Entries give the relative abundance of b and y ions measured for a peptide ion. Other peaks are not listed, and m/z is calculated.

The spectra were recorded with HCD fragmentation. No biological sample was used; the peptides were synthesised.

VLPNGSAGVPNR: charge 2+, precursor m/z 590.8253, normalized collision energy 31
175.119 / 4 [y1]
213.160 / 9 [b2]
386.215 / 36 [y3]
484.749 / 100 [y10²⁺]
541.291 / 7 [y11²⁺]
542.305 / 29 [y5]
613.342 / 20 [y6]
700.374 / 11 [y7]
757.395 / 39 [y8]
871.438 / 31 [y9]
968.491 / 48 [y10]

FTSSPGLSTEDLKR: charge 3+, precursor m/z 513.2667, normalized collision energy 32
175.119 / 5 [y1]
249.123 / 12 [b2]
303.214 / 2 [y2]
381.211 / 2 [y6²⁺]
416.298 / 5 [y3]
424.727 / 4 [y7²⁺]
481.269 / 4 [y8²⁺]
509.780 / 7 [y9²⁺]
531.325 / 5 [y4]
558.306 / 100 [y10²⁺]
601.822 / 12 [y11²⁺]
645.338 / 8 [y12²⁺]
660.367 / 6 [y5]
695.862 / 4 [y13²⁺]
761.415 / 10 [y6]
848.447 / 23 [y7]
961.531 / 4 [y8]
1018.553 / 9 [y9]
1115.605 / 7 [y10]

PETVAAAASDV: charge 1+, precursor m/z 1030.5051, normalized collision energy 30
227.103 / 53 [b2]
328.150 / 100 [b3]
427.219 / 47 [b4]
498.256 / 72 [b5]
533.257 / 5 [y6]
569.293 / 60 [b6]
604.294 / 3 [y7]
640.330 / 30 [b7]

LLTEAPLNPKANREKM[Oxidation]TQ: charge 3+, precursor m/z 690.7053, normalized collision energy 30
147.076 / 11 [y1]
227.175 / 41 [b2]
248.124 / 1 [y2]
328.223 / 9 [b3]
395.159 / 2 [y3]
457.266 / 2 [b4]
523.254 / 2 [y4]
528.303 / 1 [b5]
574.837 / 1 [b11²⁺]
609.817 / 8 [y10²⁺]
666.838 / 8 [y11²⁺]
723.380 / 2 [y12²⁺]
771.906 / 74 [y13²⁺]
807.425 / 51 [y14²⁺]
871.946 / 29 [y15²⁺]
922.470 / 100 [y16²⁺]
979.012 / 9 [y17²⁺]
993.478 / 4 [y8]
1121.573 / 2 [y9]
1218.626 / 13 [y10]
1332.669 / 2 [y11]

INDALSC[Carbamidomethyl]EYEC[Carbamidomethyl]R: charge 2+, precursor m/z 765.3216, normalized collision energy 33
175.119 / 7 [y1]
228.134 / 16 [b2]
335.150 / 18 [y2]
343.161 / 40 [b3]
414.198 / 20 [b4]
464.192 / 8 [y3]
527.282 / 1 [b5]
627.255 / 17 [y4]
756.298 / 12 [y5]
916.329 / 28 [y6]
1003.361 / 100 [y7]
1116.445 / 40 [y8]
1187.482 / 19 [y9]
1302.509 / 27 [y10]
1416.552 / 9 [y11]

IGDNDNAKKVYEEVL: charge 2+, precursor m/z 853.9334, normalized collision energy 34
132.102 / 59 [y1]
171.113 / 66 [b2]
231.170 / 100 [y2]
286.140 / 65 [b3]
400.183 / 34 [b4]
478.743 / 11 [b9²⁺]
489.255 / 8 [y4]
515.210 / 65 [b5]
528.278 / 19 [b10²⁺]
609.809 / 25 [b11²⁺]
629.253 / 16 [b6]
674.331 / 34 [b12²⁺]
700.290 / 36 [b7]
738.852 / 63 [b13²⁺]
788.386 / 30 [b14²⁺]
797.391 / 16 [y14²⁺]
828.385 / 45 [b8]
879.482 / 18 [y7]
956.480 / 54 [b9]
1007.577 / 10 [y8]
1055.548 / 68 [b10]
1218.611 / 32 [b11]
1347.654 / 29 [b12]
1476.697 / 29 [b13]

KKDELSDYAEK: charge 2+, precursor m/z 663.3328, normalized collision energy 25
147.113 / 27 [y1]
257.197 / 31 [b2]
276.155 / 13 [y2]
347.193 / 10 [y3]
372.224 / 15 [b3]
501.267 / 9 [b4]
510.256 / 51 [y4]
525.759 / 3 [b9²⁺]
590.280 / 16 [b10²⁺]
599.285 / 100 [y10²⁺]
614.351 / 15 [b5]
625.283 / 8 [y5]
701.383 / 5 [b6]
712.315 / 21 [y6]
816.410 / 45 [b7]
825.399 / 13 [y7]
954.441 / 21 [y8]
979.473 / 8 [b8]
1050.510 / 19 [b9]
1069.468 / 83 [y9]
1179.553 / 29 [b10]
1197.563 / 39 [y10]

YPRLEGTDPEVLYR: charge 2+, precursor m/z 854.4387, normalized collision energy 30
175.119 / 9 [y1]
417.224 / 1 [b3]
550.335 / 8 [y4]
579.775 / 3 [b10²⁺]
629.309 / 1 [b11²⁺]
659.351 / 6 [b5]
724.381 / 9 [y12²⁺]
776.430 / 100 [y6]
932.447 / 94 [b8]
1049.526 / 7 [y9]
1158.543 / 5 [b10]
1178.569 / 1 [y10]
1257.611 / 3 [b11]
1291.653 / 4 [y11]
1370.695 / 3 [b12]
1533.758 / 3 [b13]

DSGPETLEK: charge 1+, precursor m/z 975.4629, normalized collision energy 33
147.113 / 18 [y1]
260.088 / 2 [b3]
276.155 / 28 [y2]
357.140 / 11 [b4]
389.239 / 58 [y3]
486.183 / 29 [b5]
490.287 / 100 [y4]
587.231 / 57 [b6]
700.315 / 34 [b7]
716.383 / 43 [y6]
773.404 / 48 [y7]
829.357 / 18 [b8]
860.436 / 64 [y8]

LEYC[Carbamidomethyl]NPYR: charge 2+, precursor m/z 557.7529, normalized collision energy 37
175.119 / 28 [y1]
243.134 / 45 [b2]
338.182 / 4 [y2]
406.197 / 2 [b3]
435.235 / 50 [y3]
549.278 / 42 [y4]
709.309 / 55 [y5]
872.372 / 100 [y6]
1001.415 / 33 [y7]

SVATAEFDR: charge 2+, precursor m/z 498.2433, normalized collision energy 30
175.119 / 10 [y1]
187.108 / 46 [b2]
258.145 / 10 [b3]
290.146 / 2 [y2]
359.193 / 2 [b4]
369.674 / 2 [y6²⁺]
437.214 / 10 [y3]
566.257 / 17 [y4]
637.294 / 32 [y5]
738.342 / 37 [y6]
809.379 / 100 [y7]

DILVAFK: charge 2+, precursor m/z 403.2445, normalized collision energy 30
147.113 / 15 [y1]
229.118 / 31 [b2]
289.189 / 1 [y5²⁺]
294.181 / 34 [y2]
342.202 / 5 [b3]
365.218 / 44 [y3]
464.287 / 37 [y4]
577.371 / 100 [y5]

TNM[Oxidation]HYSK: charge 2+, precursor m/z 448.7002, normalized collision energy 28
147.113 / 70 [y1]
216.098 / 79 [b2]
234.145 / 80 [y2]
341.155 / 11 [y5²⁺]
363.133 / 17 [b3]
397.208 / 63 [y3]
398.176 / 100 [y6²⁺]
500.192 / 31 [b4]
534.267 / 67 [y4]
663.255 / 29 [b5]
681.302 / 91 [y5]
750.288 / 25 [b6]
795.345 / 39 [y6]